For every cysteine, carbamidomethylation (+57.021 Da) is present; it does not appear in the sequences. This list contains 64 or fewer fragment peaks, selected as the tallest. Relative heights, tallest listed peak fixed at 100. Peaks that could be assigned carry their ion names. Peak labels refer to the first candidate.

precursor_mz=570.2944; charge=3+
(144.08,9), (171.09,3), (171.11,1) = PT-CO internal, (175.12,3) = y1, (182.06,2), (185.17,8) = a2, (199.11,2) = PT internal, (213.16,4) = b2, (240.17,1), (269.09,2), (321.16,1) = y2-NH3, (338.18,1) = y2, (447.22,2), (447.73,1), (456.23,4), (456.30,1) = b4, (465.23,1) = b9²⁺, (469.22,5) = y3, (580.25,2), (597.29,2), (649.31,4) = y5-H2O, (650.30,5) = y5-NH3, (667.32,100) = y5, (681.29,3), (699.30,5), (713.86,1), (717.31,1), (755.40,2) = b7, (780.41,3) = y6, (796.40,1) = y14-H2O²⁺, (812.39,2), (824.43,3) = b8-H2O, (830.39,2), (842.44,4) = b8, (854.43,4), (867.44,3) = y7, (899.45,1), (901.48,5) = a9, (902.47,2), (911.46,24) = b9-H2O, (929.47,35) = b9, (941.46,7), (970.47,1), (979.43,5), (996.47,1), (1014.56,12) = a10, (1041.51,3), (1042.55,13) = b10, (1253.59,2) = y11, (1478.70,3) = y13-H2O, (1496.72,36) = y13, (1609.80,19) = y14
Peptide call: VLSRP[+15.9949]DASSLPTMYR - 99%
Mods: oxidation on P5
Calculated monoisotopic mass: 1707.8614 Da
Cleavages seen: 10 of 14
Neutral mass: 1707.861 Da
Order not fixed by the main ion series: S3-R4, P5-A7, P11-T12

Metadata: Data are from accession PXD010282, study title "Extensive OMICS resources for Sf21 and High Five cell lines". The study's record names Spodoptera frugiperda and Trichoplusia ni. Experimental condition: strain: High Five; material: cells; extract: tryptic peptides, high pH reversed-phase prefractionated; method: MaxQuant Andromeda peak list, HCD FTMS. The digestion used trypsin. Fragment peaks have been charge-reduced to 1+ wherever their charge could be determined.